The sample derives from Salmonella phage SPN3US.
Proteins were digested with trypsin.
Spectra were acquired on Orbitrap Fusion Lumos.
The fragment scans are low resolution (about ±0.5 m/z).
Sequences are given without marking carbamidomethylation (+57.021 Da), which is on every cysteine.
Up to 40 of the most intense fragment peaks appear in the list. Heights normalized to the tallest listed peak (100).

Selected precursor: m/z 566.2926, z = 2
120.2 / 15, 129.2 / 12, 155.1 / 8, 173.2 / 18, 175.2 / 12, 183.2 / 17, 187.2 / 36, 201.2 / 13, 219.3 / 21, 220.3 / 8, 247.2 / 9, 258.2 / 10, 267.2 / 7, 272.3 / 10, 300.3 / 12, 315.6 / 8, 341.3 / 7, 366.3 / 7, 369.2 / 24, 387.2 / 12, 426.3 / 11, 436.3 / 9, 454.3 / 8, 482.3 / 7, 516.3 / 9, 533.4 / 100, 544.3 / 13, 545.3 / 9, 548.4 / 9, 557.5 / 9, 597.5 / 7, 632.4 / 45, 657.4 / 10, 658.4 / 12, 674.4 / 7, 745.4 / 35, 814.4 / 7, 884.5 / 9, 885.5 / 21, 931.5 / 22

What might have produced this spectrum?
EAGEIVPFNR
Confidence: very high
Alternative assignments: none close

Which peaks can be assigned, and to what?
533.4 is y4; 632.4 is y5; 745.4 is y6; 369.2 is b4-H2O; 931.5 is y8; 173.2 is a2; 183.2 is b2-H2O; 120.2 is imm(F); 201.2 is b2; 175.2 is y1; 387.2 is b4; 272.3 is y2-NH3; 258.2 is b3; 436.3 is y3; 516.3 is y4-NH3; 557.5 is p-H2O^2; 482.3 is b5-H2O

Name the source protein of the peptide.
Uncharacterized protein (SPN3US_0077, G5DEH0), residues 11 to 20.